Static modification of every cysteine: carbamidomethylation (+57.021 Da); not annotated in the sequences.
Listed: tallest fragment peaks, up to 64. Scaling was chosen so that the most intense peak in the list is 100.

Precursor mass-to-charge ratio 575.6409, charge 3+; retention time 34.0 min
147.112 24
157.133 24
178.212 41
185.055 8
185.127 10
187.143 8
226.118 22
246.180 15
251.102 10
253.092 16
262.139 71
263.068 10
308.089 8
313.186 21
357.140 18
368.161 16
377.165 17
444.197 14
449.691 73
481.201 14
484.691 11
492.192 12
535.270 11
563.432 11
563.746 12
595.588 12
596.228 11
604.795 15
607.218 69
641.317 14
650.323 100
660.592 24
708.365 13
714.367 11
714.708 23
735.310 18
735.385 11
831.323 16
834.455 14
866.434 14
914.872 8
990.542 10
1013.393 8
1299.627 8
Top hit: AIQIPGAAHSALEYQR [0.90]
PTMs: none; Chemical formula: C76H121N23O23; Error: +0.2 ppm; Bond coverage: 5 of 15; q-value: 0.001; Protein: Epoxide hydrolase EphE (ephE, I7FMD4); Location: 216-231; Species: Mycolicibacterium smegmatis; Neutral mass: 1723.901 Da; Order taken from the database: A1-I2, P5-H9, S10-A11, L12-R16
Assignments: 157.133 -> a(2)+; 185.127 -> b(2)+; 226.118 -> internal PGA; 313.186 -> b(3)+; 641.317 -> y(12)-H2O++; 650.323 -> y(12)++; 708.365 -> y(5)+; 866.434 -> y(7)+; 1299.627 -> y(12)+

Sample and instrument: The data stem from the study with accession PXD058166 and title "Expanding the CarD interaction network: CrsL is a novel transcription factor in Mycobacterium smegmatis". The sample was prepared from Mycolicibacterium smegmatis. The sample: material: cells; genotype: CarD-FLAG; treatment: anhydrotetracycline induction; dose: 1 ng/mL anhydrotetracycline; time: stationary phase (24 h); medium: Middlebrook 7H9 with 0.2% glycerol and 0.05% Tween 80; extract: anti-FLAG immunoprecipitation eluate. Digestion enzyme: trypsin. Fragmentation was carried out by HCD, with Orbitrap Fusion Lumos as the instrument.